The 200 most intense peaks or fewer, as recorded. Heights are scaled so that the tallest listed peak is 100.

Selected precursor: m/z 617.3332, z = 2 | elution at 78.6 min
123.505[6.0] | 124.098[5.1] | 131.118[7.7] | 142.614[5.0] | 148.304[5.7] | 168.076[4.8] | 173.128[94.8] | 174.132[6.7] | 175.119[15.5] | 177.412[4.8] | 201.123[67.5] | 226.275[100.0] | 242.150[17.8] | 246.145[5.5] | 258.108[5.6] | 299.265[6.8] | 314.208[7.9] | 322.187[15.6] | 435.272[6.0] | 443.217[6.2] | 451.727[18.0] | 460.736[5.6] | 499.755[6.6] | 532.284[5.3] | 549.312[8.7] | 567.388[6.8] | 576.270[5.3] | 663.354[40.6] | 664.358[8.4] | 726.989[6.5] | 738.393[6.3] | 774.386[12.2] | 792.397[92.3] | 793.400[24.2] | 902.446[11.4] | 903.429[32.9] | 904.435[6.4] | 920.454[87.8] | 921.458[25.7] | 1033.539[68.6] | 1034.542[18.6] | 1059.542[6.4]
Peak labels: 175.119 = y1, 322.187 = y2, 435.272 = y3, 549.312 = y4, 663.354 = y5, 792.397 = y6, 920.454 = y7, 460.736 = y7^2+, 1033.539 = y8, 201.123 = b2, 314.208 = b3, 1059.542 = b9, 532.284 = y4-NH3, 774.386 = y6-H2O, 902.446 = y7-H2O, 903.429 = y7-NH3, 451.727 = y7-H2O^2+, 173.128 = a2, 242.150 = int LQ, 258.108 = int QE, 174.132 = a2 isotope, 664.358 = y5 isotope, 793.400 = y6 isotope, 904.435 = y7-NH3 isotope, 921.458 = y7 isotope, 1034.542 = y8 isotope
Candidate: SLLQENNLFR
How sure: confident, 99%
PTMs: none
Calculated mass: 1232.6513 Da
Precursor mass error: +0.4 ppm
Bond coverage: 8 of 9
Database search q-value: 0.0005
Protein: DNA-directed RNA polymerase subunit alpha (rpoA, Q8HUH2)
Location: 321-330
Measured neutral mass: 1232.652 Da
Termini: one end was not made by the enzyme

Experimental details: Organisms in this study: Synechocystis sp. PCC 6803 and Chlamydomonas reinhardtii. Conditions of this sample: extract: co-immunoprecipitation eluate, in-gel trypsin digest. Digested with trypsin. Precursors were fragmented using HCD.